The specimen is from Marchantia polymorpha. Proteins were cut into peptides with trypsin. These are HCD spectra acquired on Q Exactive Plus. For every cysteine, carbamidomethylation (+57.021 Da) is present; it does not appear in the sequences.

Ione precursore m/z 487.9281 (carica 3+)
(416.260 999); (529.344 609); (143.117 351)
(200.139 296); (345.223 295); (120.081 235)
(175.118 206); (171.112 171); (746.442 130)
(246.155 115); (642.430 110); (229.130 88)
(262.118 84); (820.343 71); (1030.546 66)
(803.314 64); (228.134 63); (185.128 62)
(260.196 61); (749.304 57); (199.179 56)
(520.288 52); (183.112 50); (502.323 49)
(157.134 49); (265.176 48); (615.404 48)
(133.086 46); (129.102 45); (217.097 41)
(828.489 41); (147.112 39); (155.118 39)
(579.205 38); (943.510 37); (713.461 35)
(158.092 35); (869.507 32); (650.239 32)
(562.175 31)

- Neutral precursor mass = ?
  1460.762 Da, found by subtracting 1.00728 from the m/z and multiplying the difference by 3.

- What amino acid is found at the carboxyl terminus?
  The residue is arginine (R).

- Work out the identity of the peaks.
  y1	175.118
y2	246.155
y3	345.223
y4	416.260
y5	529.344
y5^2	265.176
y6	642.430
y7	713.461
y8	828.489
y9	943.510
y10	1030.546
b2	171.112
b7	749.304
b8	820.343
y1-NH3	158.092
y2-NH3	229.130
b8-NH3	803.314
a2	143.117
int. AL-CO	157.134
int. AL	185.128
int. FN	262.118
imm(F)	120.081

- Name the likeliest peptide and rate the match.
  AVFNSDDALIAVAR
Probability: 0.99

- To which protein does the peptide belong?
  Peroxidase (AXG93_1054s1620, A0A176WPC6), residues 267 to 280.

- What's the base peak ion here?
  That's y4 at m/z 416.260, in other words the last 4 residues (AVAR), charge 1+.

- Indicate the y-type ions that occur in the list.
  y1, y2, y3, y4, y5, y6, y7, y8, y9 and y10.

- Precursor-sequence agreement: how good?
  The calculated m/z comes out at 487.9281, for an error of +0.1 ppm.